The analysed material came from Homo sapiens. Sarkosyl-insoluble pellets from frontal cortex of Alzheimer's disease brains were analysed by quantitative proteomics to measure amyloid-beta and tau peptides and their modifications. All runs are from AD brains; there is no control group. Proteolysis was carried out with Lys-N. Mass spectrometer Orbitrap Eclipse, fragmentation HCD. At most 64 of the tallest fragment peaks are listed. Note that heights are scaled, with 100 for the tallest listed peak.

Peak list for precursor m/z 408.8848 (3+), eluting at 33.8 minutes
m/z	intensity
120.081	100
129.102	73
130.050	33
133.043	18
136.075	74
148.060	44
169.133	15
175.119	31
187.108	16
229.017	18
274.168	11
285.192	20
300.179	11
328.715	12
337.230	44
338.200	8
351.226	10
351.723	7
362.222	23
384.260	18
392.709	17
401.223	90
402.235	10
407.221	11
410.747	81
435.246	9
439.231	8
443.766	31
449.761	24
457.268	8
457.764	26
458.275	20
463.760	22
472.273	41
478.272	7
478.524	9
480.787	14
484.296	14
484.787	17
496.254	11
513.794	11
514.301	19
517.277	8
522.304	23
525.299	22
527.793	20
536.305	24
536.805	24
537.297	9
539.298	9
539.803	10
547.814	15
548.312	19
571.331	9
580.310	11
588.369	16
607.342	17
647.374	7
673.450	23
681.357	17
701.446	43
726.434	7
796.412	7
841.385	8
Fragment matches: 130.050 -> y1-H2O, 133.043 -> immonium C(cam), 136.075 -> immonium Y, 148.060 -> y1, 285.192 -> b3, 384.260 -> b4, 392.709 -> b7-NH3²⁺, 401.223 -> b7²⁺, 457.764 -> b8²⁺, 539.298 -> b9²⁺, 539.803 -> b9²⁺ 13C, 580.310 -> y4, 681.357 -> y5, 841.385 -> y6
Best match: KGVVC[Carbamidomethyl]TRIYE, probability 99%
Formula: C53H89N15O16S
Error: -0.5 ppm
Explained intensity: 28%
Bonds covered: 7 of 9
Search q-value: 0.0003
Protein match: Myelin P2 protein (PMP2, P02689)
Protein positions: 121-130
Organism: Homo sapiens
Observed mass: 1223.633 Da
Stretches of unproven order: K1-V3